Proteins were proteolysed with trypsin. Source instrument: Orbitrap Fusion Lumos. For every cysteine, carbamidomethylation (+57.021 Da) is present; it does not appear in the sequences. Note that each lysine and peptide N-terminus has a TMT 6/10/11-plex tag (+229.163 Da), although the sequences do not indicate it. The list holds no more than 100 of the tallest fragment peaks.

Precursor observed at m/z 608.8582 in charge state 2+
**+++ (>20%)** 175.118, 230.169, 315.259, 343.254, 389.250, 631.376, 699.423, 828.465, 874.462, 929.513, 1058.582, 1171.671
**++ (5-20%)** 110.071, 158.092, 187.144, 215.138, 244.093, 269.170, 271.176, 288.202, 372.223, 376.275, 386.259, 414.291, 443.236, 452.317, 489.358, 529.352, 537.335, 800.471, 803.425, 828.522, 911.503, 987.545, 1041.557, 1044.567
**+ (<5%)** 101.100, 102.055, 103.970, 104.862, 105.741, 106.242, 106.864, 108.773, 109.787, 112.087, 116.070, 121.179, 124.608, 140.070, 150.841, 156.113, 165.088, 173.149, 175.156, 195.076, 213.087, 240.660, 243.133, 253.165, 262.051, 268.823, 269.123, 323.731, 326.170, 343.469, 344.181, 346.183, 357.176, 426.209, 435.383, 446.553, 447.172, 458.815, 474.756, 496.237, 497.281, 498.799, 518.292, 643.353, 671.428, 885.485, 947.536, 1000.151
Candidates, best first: {"LAGDLETLR": 0.99}
Formula: C50[13C]4H94N13[15N]O17 | Precursor mass error: -0.6 ppm | Backbone bonds with an ion: 7 of 8 | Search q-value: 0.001 | Observed mass: 1215.702 Da
Matched peaks: 175.118 y1; 288.202 y2; 389.250 y3; 518.292 y4; 631.376 y5; 803.425 y7; 874.462 y8; 343.254 b1; 414.291 b2; 699.423 b5; 828.465 b6; 929.513 b7; 158.092 y1-NH3; 271.176 y2-NH3; 372.223 y3-NH3; 911.503 b7-H2O; 315.259 a1; 671.428 a5; 800.471 a6; 187.144 int(TL-CO); 215.138 int(TL); 243.133 int(LE); 244.093 int(AGD); 326.170 int(LET-H2O); 344.181 int(LET); 357.176 int(AGDL); 102.055 imm(E); 112.087 imm(R-NH3); 230.169 cleaved tag